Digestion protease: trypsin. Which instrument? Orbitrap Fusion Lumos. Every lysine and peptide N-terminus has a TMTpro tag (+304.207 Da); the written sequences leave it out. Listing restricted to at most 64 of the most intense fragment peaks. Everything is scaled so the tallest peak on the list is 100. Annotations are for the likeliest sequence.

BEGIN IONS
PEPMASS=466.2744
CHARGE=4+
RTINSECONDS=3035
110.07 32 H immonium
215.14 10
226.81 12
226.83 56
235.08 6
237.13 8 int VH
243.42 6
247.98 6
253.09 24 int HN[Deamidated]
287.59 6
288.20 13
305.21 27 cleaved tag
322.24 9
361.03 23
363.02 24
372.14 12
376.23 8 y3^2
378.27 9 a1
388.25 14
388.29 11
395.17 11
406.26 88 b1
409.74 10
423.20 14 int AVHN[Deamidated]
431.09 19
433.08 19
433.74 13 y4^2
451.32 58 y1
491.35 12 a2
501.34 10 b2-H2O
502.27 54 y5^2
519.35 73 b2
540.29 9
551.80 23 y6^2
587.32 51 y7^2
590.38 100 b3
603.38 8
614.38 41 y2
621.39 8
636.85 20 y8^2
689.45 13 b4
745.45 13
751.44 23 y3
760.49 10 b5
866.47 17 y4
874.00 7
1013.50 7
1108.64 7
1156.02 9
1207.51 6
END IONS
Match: TLAVAVHN[Deamidated]HYK 0.99
Molecular formula: C73[13C]14H138N18[15N]4O22; Error: -1.2 ppm; Cleavages seen: 10 of 10; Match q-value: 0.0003; Protein match: ATP-dependent Clp protease ATP-binding subunit ClpX (clpX, Q6MH12); Residues: 84-94; Measured neutral mass: 1861.068 Da